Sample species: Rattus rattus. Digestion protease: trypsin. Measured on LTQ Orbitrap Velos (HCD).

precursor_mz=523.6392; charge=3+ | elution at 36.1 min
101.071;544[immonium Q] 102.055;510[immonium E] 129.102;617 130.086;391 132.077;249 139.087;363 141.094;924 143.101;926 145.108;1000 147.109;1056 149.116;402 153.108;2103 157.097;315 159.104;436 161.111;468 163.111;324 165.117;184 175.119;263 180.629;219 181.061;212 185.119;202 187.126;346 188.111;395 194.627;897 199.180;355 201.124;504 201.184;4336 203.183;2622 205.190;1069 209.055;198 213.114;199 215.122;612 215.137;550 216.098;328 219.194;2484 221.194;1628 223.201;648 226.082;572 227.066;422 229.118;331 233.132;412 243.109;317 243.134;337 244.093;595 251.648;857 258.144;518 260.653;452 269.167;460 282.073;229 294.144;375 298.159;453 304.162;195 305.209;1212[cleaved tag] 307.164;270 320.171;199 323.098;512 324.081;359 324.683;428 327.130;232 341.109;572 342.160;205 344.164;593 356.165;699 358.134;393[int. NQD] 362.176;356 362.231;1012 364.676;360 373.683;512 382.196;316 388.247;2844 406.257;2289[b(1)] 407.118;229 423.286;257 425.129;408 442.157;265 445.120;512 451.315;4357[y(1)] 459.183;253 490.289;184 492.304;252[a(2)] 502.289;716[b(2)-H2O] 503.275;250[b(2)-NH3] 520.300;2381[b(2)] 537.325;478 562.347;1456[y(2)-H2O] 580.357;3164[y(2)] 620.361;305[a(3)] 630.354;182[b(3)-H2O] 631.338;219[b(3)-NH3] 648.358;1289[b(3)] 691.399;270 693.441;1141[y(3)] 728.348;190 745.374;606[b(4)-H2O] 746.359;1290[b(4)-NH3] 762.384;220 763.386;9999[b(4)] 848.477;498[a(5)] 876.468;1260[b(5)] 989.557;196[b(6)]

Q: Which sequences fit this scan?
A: (itraq8)-TNQDLLEK(itraq8) [99%]